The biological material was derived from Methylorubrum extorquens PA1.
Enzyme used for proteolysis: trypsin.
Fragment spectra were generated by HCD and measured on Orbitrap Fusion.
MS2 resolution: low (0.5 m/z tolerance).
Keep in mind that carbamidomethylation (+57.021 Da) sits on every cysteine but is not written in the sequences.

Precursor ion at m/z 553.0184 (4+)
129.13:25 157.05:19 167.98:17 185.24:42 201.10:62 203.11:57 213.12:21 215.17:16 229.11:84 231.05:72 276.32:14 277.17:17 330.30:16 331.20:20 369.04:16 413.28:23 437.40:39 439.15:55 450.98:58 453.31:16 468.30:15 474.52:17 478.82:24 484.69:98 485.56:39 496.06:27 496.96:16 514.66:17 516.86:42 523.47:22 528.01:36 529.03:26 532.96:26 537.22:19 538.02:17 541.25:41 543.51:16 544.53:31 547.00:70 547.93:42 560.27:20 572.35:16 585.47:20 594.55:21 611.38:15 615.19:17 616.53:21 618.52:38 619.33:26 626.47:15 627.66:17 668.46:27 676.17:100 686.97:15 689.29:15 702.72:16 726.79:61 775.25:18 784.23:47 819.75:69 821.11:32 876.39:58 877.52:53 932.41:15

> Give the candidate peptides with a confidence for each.
TEVEIADTPQAHEAEAADRR
Confidence: 0.99

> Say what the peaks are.
203.11 -> a2, 213.12 -> b2-H2O, 231.05 -> b2, 330.30 -> b3, 331.20 -> y2, 450.98 -> y12^3, 484.69 -> y13^3, 528.01 -> y9^2, 572.35 -> b5, 627.66 -> y11^2 or y17^3, 676.17 -> y12^2, 726.79 -> y13^2, 784.23 -> y14^2, 819.75 -> y15^2, 876.39 -> y16^2

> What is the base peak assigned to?
The annotation at m/z 676.17 is y12^2, which stands for the last 12 residues (PQAHEAEAADRR), charge 2+.

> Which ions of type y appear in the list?
y2, y9, y12, y13, y14, y15 and y16.

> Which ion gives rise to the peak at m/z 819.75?
Assignment for m/z 819.75: y15^2, i.e. the last 15 residues (ADTPQAHEAEAADRR), charge 2+.

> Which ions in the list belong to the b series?
b2, b3 and b5.